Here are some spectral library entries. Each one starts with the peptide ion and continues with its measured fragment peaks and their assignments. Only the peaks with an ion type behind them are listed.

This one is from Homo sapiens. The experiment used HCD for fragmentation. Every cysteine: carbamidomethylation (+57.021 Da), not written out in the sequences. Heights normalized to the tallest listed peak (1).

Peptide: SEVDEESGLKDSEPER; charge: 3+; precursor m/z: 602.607
175.119	0.104 y1;
187.108	0.038 internal VD-CO;
189.087	0.726 a2;
199.072	0.048 b2-H2O;
215.103	0.069 internal VD;
217.082	0.809 b2;
227.102	0.015 internal EP;
241.082	0.019 internal EE-H2O;
245.077	0.081 internal DE;
259.092	0.030 internal EE;
298.142	0.013 b3-H2O;
316.151	0.031 b3;
328.113	0.010 internal EES-H2O;
344.145	0.028 internal EVD;
346.122	0.012 internal EES;
374.119	0.047 internal DEE;
384.186	0.050 y3-NH3;
401.214	0.257 y3;
430.707	0.058 y7++;
461.152	0.014 internal DEES;
473.185	0.017 internal EVDE;
515.761	0.037 y9++;
530.259	0.015 y4;
559.279	0.184 y10++;
614.790	0.060 y11-H2O++;
617.291	0.232 y5;
623.798	0.123 y11++;
679.315	0.112 y12-H2O++;
688.320	0.278 y12++;
714.308	0.011 y6-H2O;
732.315	0.229 y6;
736.827	0.041 y13-H2O++;
737.330	0.046 y13-H2O++ M+1;
745.833	0.682 y13++;
786.362	0.077 y14-H2O++;
795.367	1.000 y14++;
850.888	0.036 y15-H2O++;
859.892	0.016 y15++;
860.407	0.215 y7;
1030.514	0.108 y9;
1117.552	0.094 y10;
1171.520	0.011 b11-H2O;
1189.520	0.016 b11;
1246.590	0.031 y11
Estimated confidence: high, 99%

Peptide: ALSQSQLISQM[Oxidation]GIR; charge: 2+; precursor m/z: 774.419
157.134	0.244 a2;
175.120	0.147 y1;
185.129	0.265 b2;
198.088	0.030 internal SQ-H2O;
216.099	0.291 internal SQ;
227.177	0.035 internal LI;
254.150	0.027 b3-H2O;
271.177	0.031 y2-NH3;
272.161	0.061 b3;
285.121	0.034 internal SQS-H2O;
303.131	0.070 internal SQS;
311.172	0.030 internal LSQ-H2O;
329.183	0.087 internal LSQ;
344.160	0.067 internal QSQ;
345.226	0.109 y3;
382.210	0.117 b4-H2O;
400.221	0.067 b4;
428.263	0.027 y4-CH4SO;
469.245	0.063 b5-H2O;
487.257	0.028 b5;
492.264	0.037 y4;
522.285	0.028 y9-H2O++;
556.324	0.040 y5-CH4SO;
597.304	0.036 b6-H2O;
615.311	0.076 b6;
620.318	0.137 y5;
629.835	0.077 y11-H2O++;
630.327	0.028 y11-NH3++;
643.356	0.301 y6-CH4SO;
707.354	1.000 y6;
710.388	0.088 b7-H2O;
711.367	0.036 b7-NH3;
728.394	0.106 b7;
756.435	0.294 y7-CH4SO;
765.905	0.032 parent-NH3++;
820.438	0.692 y7;
869.524	0.212 y8-CH4SO;
933.520	0.433 y8;
997.579	0.146 y9-CH4SO;
1044.563	0.036 y9-NH3;
1061.581	0.246 y9;
1084.619	0.242 y10-CH4SO;
1130.613	0.026 y10-H2O;
1131.597	0.066 y10-NH3;
1148.614	0.489 y10;
1363.701	0.106 y12
Estimated confidence: high, 99%

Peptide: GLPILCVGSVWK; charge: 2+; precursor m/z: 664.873
129.102	0.059 y1-H2O;
130.086	0.049 y1-NH3;
143.118	0.347 a2;
147.113	0.141 y1;
159.091	0.102 imm(W);
171.113	0.086 b2;
183.149	1.000 internal LP-CO;
211.144	0.619 internal LP;
260.107	0.023 internal CV;
268.165	0.157 b3;
274.122	0.039 internal LC;
315.182	0.019 y2-H2O;
316.165	0.020 y2-NH3;
317.130	0.010 internal CVG;
324.228	0.143 internal LPI;
333.192	0.216 y2;
353.254	0.041 a4;
373.188	0.020 internal LCV;
381.250	0.081 b4;
430.211	0.026 internal LCVG;
432.262	0.044 y3;
466.340	0.027 a5;
474.753	0.019 y8++;
484.258	0.055 internal PILC;
494.337	0.010 b5;
519.292	0.060 y4;
576.313	0.188 y5;
579.820	0.570 y10++;
583.325	0.033 internal PILCV;
640.351	0.021 internal PILCVG;
675.382	0.162 y6;
817.406	0.019 y7-H2O;
818.394	0.018 y7-NH3;
835.413	0.456 y7;
930.486	0.017 y8-H2O;
948.497	0.940 y8;
1061.582	0.180 y9;
1158.636	0.172 y10
Estimated confidence: high, 99%